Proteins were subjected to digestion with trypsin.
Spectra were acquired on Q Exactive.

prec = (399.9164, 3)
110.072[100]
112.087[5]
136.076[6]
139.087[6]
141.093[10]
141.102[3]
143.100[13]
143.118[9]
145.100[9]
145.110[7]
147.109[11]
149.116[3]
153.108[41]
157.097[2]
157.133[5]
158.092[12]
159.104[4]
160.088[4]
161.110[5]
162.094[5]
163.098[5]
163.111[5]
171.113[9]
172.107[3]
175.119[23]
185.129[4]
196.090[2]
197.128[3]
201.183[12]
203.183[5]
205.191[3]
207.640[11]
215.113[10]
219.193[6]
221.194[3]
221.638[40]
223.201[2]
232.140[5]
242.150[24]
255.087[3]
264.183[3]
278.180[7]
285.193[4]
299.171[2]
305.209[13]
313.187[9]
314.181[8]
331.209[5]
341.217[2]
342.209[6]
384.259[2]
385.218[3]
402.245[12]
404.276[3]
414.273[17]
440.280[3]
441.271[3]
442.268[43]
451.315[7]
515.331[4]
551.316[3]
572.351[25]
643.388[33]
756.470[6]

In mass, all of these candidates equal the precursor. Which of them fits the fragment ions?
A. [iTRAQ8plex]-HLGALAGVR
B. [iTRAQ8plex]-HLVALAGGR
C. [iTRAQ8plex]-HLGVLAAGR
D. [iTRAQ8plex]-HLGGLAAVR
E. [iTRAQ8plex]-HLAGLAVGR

E, sequence [iTRAQ8plex]-HLAGLAVGR. Match counts for b and y ions: 10 for A, 7 for B, 7 for C, 6 for D and 12 for E.

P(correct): 0.99
Peak identities: {"immonium H": 110.072, "immonium R-NH3": 112.087, "int GL-CO": 143.118, "int VG": 157.097, "int LA-CO": 157.133, "y1-NH3": 158.092, "int GL": 171.113, "y1": 175.119, "int LA": 185.129, "y2-NH3": 215.113, "b1^2": 221.638, "y2": 232.140, "int LAG": 242.150, "b2^2": 278.180, "int AGLA": 313.187, "y3-NH3": 314.181, "y3": 331.209, "int GLAV": 341.217, "b4^2": 342.209, "y4-NH3": 385.218, "y4": 402.245, "a1": 414.273, "b1": 442.268, "y5": 515.331, "y6": 572.351, "y7": 643.388, "y8": 756.470}